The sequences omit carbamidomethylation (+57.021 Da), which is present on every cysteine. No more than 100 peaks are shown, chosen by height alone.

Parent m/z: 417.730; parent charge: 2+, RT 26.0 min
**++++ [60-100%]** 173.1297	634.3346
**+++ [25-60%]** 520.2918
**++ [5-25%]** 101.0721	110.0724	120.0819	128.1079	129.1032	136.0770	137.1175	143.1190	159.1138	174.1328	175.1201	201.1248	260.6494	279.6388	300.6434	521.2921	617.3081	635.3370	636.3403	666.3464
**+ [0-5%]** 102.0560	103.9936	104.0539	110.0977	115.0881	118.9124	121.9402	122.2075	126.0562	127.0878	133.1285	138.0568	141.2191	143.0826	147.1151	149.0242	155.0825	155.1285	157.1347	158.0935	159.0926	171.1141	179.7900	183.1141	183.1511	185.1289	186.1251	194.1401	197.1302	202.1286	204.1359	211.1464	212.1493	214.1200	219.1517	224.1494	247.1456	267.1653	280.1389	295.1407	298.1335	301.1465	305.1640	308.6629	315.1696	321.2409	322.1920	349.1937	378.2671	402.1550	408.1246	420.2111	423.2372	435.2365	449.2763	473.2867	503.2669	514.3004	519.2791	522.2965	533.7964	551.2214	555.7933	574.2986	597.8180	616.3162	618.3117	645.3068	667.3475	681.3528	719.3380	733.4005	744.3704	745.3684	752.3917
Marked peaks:
175.1201 y1
322.1920 y2
423.2372 y3
520.2918 y4
260.6494 y4 2+
634.3346 y5
733.4005 y6
201.1248 b2
315.1696 b3
158.0935 y1-NH3
305.1640 y2-NH3
503.2669 y4-NH3
617.3081 y5-NH3
308.6629 y5-H2O 2+
183.1141 b2-H2O
173.1297 a2
186.1251 int. VN-CO
214.1200 int. VN
120.0819 immonium F
174.1328 a2 M+1
202.1286 b2 M+1
521.2921 y4 M+1
522.2965 y4 M+2
618.3117 y5-NH3 M+1
635.3370 y5 M+1
636.3403 y5 M+2
Possible peptides:
1. TVNPTFR: 0.99
Mods: none | Calculated monoisotopic mass: 833.4396 Da | Cleavages seen: 6 of 6 | From protein: Ubiquitin carboxyl-terminal hydrolase 33 (USP33, Q8TEY7) | Taxon: Homo sapiens | Residues the ladder does not order: none

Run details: The analysed material came from Homo sapiens. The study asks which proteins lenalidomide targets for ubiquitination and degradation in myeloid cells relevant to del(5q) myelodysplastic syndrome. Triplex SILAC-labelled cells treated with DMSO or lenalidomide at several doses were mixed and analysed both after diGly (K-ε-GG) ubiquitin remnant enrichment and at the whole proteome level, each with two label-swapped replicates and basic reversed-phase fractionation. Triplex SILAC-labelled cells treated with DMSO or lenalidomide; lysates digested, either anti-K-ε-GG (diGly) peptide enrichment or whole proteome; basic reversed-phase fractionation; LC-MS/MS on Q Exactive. Conditions of this sample: extract: whole proteome; method: triplex SILAC (light/medium/heavy), basic reversed-phase fractionation, Q Exactive; silac mix: light DMSO, medium lenalidomide 1 uM, heavy lenalidomide 10 uM; fraction: 17. Proteolysis was carried out with trypsin. The experiment used HCD for fragmentation.